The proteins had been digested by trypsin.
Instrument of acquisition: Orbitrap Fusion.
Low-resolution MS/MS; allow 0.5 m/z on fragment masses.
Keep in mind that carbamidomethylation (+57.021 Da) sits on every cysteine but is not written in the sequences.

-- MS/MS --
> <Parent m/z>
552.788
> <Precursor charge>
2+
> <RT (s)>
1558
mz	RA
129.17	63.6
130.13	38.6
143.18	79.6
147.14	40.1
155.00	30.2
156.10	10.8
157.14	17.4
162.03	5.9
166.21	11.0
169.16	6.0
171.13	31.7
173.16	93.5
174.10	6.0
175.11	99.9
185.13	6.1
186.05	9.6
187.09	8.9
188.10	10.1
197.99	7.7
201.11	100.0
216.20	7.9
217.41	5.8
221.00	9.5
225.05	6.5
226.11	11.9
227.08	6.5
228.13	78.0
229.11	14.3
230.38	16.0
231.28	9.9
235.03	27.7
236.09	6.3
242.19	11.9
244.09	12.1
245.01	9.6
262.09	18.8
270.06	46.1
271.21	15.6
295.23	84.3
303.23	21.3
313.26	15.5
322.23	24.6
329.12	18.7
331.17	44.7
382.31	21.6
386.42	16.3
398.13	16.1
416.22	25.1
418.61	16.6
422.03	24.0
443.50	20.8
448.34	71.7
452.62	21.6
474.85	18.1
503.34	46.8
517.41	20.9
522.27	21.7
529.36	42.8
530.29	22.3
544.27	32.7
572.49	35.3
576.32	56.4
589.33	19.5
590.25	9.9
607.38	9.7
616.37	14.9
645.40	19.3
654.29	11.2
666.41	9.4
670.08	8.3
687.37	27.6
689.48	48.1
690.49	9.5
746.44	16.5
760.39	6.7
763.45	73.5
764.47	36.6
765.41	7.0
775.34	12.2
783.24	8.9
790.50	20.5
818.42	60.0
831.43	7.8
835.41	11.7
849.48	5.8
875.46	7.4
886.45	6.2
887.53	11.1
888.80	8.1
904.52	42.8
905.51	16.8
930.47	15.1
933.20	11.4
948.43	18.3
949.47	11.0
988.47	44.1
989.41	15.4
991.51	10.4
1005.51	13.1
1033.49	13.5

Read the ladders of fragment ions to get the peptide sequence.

The neutral mass of the precursor (m/z 552.788, 2+) is 1103.561 Da.

The y ions, taken from the C-terminus, build up from water plus a proton (19.018):
y1 147.14: +128.12 = K/Q
y2 262.09: +114.95 = D
y3 448.34: +186.25 = W
y4 576.32: +127.98 = K/Q
y5 689.48: +113.16 = L/I
y6 790.50: +101.02 = T
y7 904.52: +114.02 = N
y8 1033.49: +128.97 = E
The last y ion falls 71.08 short of MH+, which corresponds to A

Series: b; read from: N-terminus; start: a proton (1.007):
b2 201.11: +200.10 = a gap (could be A + E, or L/I + S, or T + V, in either order)
b4 416.22: +215.11 = a gap (could be K/Q + S, or N + T, in either order)
b5 529.36: +113.14 = L/I

The spectrum is assigned to AENTIKWDK, calculated mass 1103.561 Da. The steps do not tell L from I or K from Q, so the letters chosen there are not shown by the ladders.

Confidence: 99%
Matched peaks:
- 129.17: y1-H2O
- 147.14: y1
- 173.16: a2
- 201.11: b2
- 262.09: y2
- 398.13: b4-H2O
- 416.22: b4
- 448.34: y3
- 517.41: y8++
- 529.36: b5
- 576.32: y4
- 689.48: y5
- 690.49: y5 isotope
- 790.50: y6
- 886.45: y7-H2O
- 887.53: y7-NH3
- 904.52: y7
- 905.51: y7 isotope
- 1033.49: y8